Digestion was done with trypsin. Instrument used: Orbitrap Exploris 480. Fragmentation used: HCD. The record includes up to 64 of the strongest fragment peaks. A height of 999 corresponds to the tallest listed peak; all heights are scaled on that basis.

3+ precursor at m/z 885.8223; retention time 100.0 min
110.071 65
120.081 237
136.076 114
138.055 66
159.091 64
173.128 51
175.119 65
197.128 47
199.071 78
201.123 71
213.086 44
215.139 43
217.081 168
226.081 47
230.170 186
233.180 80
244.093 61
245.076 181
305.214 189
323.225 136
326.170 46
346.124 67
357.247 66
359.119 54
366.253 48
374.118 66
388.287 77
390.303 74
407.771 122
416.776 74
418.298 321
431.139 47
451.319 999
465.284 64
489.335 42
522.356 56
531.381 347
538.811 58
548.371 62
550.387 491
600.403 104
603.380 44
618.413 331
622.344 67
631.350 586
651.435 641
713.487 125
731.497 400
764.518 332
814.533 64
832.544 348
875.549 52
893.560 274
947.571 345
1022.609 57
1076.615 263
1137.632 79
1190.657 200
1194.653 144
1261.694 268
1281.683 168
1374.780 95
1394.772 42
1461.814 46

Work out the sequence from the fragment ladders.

The precursor is at m/z 885.8223, its charge is 3+, and its neutral mass is 2654.445 Da.

y series, C-terminal residue first, counted from water plus a proton (19.018):
y1 451.319: +432.301 = K(+304.21)
y2 550.387: +99.068 = V
y3 651.435: +101.048 = T
y4 764.518: +113.083 = L/I
y5 893.560: +129.042 = E
y6 1022.609: +129.049 = E
y7 1137.632: +115.023 = perhaps D
y8 1194.653: +57.021 = G
y9 1281.683: +87.030 = S
y10 1394.772: +113.089 = L/I
Taking the last y ion from MH+ leaves 1260.68 = a gap (residues unknown)

b series, N-terminal end first, starting from the mass of a proton (1.007):
b1 418.298: +417.291 = L/I with the terminal +304.21
b2 531.381: +113.083 = L/I
b3 618.413: +87.032 = S
b4 731.497: +113.084 = L/I
b5 832.544: +101.047 = T
b6 947.571: +115.027 = D
b7 1076.615: +129.044 = E
b8 1190.657: +114.042 = N
b9 1261.694: +71.037 = A
b10 1374.780: +113.086 = L/I
b11 1461.814: +87.034 = S

Together the steps give (+304.21)-LLSLTDENALSG<115.023>EELTVK(+304.21), with each open stretch written as its mass. L is written for L/I.

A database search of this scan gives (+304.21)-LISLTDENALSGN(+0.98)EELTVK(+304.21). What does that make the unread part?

N(+0.98) accounts for the 115.023 gap (calc. 115.027).
Calculated mass 2654.451 Da; observed 2654.445 Da.

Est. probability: 0.98
Fragment ions: y1 (451.32), y3 (651.44), y2 (550.39), b4 (731.50), b5 (832.54), b2 (531.38), b6 (947.57), y4 (764.52), b3 (618.41), b1 (418.30), y5 (893.56), b9 (1261.69), b7 (1076.62), b8 (1190.66), cleaved tag (305.21), internal DE (245.08), internal TD (217.08), y9 (1281.68), y8 (1194.65), b4-H2O (713.49), b3-H2O (600.40), b10 (1374.78), y7 (1137.63), internal TD-H2O (199.07), a1 (390.30), internal IS (201.12), internal TDE (346.12), internal N(+0.98)EE (374.12), b5-H2O (814.53), internal EN (244.09), y6 (1022.61), internal DEN (359.12), y5-H2O (875.55), internal IS-CO (173.13), internal EN-H2O (226.08), internal LT-H2O (197.13), internal GN(+0.98)EE (431.14), b11 (1461.81), internal LT (215.14), y10 (1394.77)